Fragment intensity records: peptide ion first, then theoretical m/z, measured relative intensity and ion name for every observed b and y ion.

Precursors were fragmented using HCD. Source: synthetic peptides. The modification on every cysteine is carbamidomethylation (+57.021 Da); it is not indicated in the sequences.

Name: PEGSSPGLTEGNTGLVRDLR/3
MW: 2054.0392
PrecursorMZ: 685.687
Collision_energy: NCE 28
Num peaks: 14
175.119 20 y1
227.103 54 b2
284.124 25 b3
288.203 100 y2
371.156 14 b4
458.188 9 b5
665.857 29 y12++
750.910 11 y14++
799.436 88 y15++
842.952 21 y16++
884.429 30 b18++
886.469 14 y17++
914.979 82 y18++
979.500 37 y19++

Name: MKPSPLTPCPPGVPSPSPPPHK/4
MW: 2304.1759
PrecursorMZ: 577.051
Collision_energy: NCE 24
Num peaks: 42
147.113 3 y1
191.116 1 y3++
260.143 8 b2
271.144 1 b5++
288.169 6 y5++
327.686 2 b6++
357.195 1 b3
378.210 13 b7++
380.211 30 y7++
381.224 3 y3
423.727 1 y8++
426.736 2 b8++
431.903 15 y13+++
444.228 1 b4
472.253 41 y9++
478.277 7 y4
506.751 10 b9++
517.598 16 y15+++
541.280 2 b5
550.298 2 y11++
551.280 4 y16+++
555.278 2 b10++
575.330 20 y5
598.825 18 y12++
632.315 2 b12++
647.351 100 y13++
654.364 9 b6
662.362 5 y6
681.849 3 b13++
682.687 1 y20+++
720.364 2 b21+++
727.366 4 y14++
755.412 28 b7
759.415 12 y7
773.891 2 b15++
775.893 20 y15++
846.447 3 y8
852.465 1 b8
943.500 10 y9
1012.495 7 b9
1196.642 1 y12
1293.695 2 y13

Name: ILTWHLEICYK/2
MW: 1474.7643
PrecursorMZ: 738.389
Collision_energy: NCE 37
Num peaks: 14
147.113 76 y1
227.175 100 b2
310.176 58 y2
328.223 21 b3
470.207 72 y3
481.742 73 y7++
583.291 50 y4
651.361 28 b5
712.333 49 y5
764.445 10 b6
825.417 83 y6
893.488 29 b7
962.476 78 y7
1148.556 8 y8

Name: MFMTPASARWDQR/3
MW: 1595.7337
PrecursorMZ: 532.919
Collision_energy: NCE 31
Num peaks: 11
175.119 8 y1
279.116 24 b2
303.178 61 y2
410.157 2 b3
459.731 1 y7++
495.249 2 y8++
543.776 35 y9++
594.299 28 y10++
659.820 100 y11++
733.354 42 y12++
918.454 1 y7

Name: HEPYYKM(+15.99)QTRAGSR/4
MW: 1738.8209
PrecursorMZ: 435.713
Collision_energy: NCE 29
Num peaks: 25
175.119 2 y1
195.608 1 y4++
267.109 78 b2
273.659 3 y5++
308.156 2 y8+++
319.172 5 y3
324.183 9 y6++
350.854 16 y9+++
364.162 4 b3
388.212 29 y7++
390.210 8 y4
405.208 15 y10+++
409.695 1 b6++
450.880 2 b10+++
459.563 5 y11+++
461.730 100 y8++
491.914 86 y12+++
522.577 1 b13+++
525.777 59 y9++
527.225 51 b4
534.928 7 y13+++
607.309 30 y10++
688.841 9 y11++
690.288 20 b5
818.383 3 b6

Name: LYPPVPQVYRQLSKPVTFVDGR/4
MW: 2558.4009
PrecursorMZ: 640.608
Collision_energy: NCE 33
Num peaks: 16
175.119 21 y1
232.140 43 y2
277.155 15 b2
347.167 8 y3
445.740 18 y8++
446.236 25 y4
593.304 26 y5
664.034 50 y17+++
694.352 46 y6
697.057 8 y18+++
729.408 32 y19+++
761.758 100 y20+++
793.420 10 y7
890.473 19 y8
995.547 46 y17++
1093.608 16 y19++

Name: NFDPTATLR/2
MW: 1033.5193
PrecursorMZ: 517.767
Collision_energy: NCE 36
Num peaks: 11
175.119 6 y1
262.119 12 b2
288.203 2 y2
329.698 8 y6++
377.146 5 b3
389.251 3 y3
460.288 7 y4
561.336 10 y5
658.388 100 y6
773.415 19 y7
920.484 1 y8

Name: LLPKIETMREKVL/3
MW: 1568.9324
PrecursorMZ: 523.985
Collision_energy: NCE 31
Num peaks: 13
132.102 13 y1
227.175 13 b2
231.170 3 y2
503.273 2 y8++
559.816 11 y9++
623.863 10 y10++
670.392 4 b11++
672.389 100 y11++
719.926 4 b12++
728.931 5 y12++
876.497 3 y7
1005.540 5 y8
1118.624 7 y9

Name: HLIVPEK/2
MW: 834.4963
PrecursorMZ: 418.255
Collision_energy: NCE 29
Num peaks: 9
147.113 85 y1
251.150 80 b2
364.234 25 b3
373.208 100 y3
463.303 78 b4
472.277 15 y4
585.361 42 y5
689.398 21 b6
698.445 37 y6

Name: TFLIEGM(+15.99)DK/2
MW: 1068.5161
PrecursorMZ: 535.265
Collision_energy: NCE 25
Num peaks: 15
147.113 1 y1
249.123 80 b2
262.140 1 y2
354.665 1 y6++
362.207 37 b3
409.175 1 y3
411.207 10 y7++
466.197 19 y4
475.292 6 b4
484.742 4 y8++
595.239 46 y5
604.334 2 b5
708.323 63 y6
821.407 100 y7
968.476 2 y8

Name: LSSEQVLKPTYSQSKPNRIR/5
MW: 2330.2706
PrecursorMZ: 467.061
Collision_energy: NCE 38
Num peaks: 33
175.119 15 y1
201.123 6 b2
288.203 3 y2
328.204 7 y5++
362.544 1 y9+++
392.251 3 y6++
417.198 1 b4
435.767 10 y7++
443.256 1 b8++
444.304 1 y3
482.932 7 y12+++
491.782 2 b9++
499.796 6 y8++
525.630 4 y13+++
543.312 20 y9++
545.257 1 b5
624.844 17 y10++
639.034 1 y16+++
644.325 1 b6
655.400 7 y5
667.354 3 b12++
675.368 15 y11++
682.032 1 b18+++
682.048 1 y17+++
723.894 100 y12++
783.495 1 y6
787.942 13 y13++
844.484 12 y14++
870.527 1 y7
885.504 1 b8
894.018 3 y15++
1085.617 1 y9
1248.681 1 y10

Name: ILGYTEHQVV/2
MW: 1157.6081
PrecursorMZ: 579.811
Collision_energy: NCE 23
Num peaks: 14
118.086 3 y1
227.175 43 b2
284.197 8 b3
471.738 12 b8++
482.272 4 y4
521.272 13 b9++
523.269 7 y9++
712.362 10 y6
814.409 3 b7
875.426 6 y7
932.447 100 y8
942.468 3 b8
1041.536 7 b9
1045.531 17 y9

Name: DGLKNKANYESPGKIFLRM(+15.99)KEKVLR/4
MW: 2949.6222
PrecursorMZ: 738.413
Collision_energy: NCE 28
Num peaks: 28
175.119 29 y1
286.140 7 b3
421.230 8 b8++
502.762 9 b9++
515.366 7 y4
528.278 9 b5
567.283 16 b10++
577.687 69 y14+++
606.698 51 y15+++
610.799 27 b11++
668.400 12 y10++
704.066 9 y17+++
724.942 21 y11++
727.410 17 b7
742.081 13 y18+++
751.884 8 b14++
765.760 13 y19+++
808.458 14 y20+++
817.500 15 y13++
846.472 22 y21+++
866.027 100 y14++
889.171 29 y22+++
909.543 61 y15++
974.064 26 y16++
1055.596 13 y17++
1112.617 7 y18++
1133.559 10 b10
1220.591 8 b11

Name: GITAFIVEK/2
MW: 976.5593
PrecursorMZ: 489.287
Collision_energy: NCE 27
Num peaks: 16
147.113 6 y1
171.113 32 b2
272.160 10 b3
276.155 8 y2
318.192 2 y5++
343.198 2 b4
353.710 1 y6++
375.224 13 y3
404.234 8 y7++
488.308 11 y4
490.266 1 b5
603.350 1 b6
635.376 46 y5
706.413 29 y6
807.461 100 y7
831.461 1 b8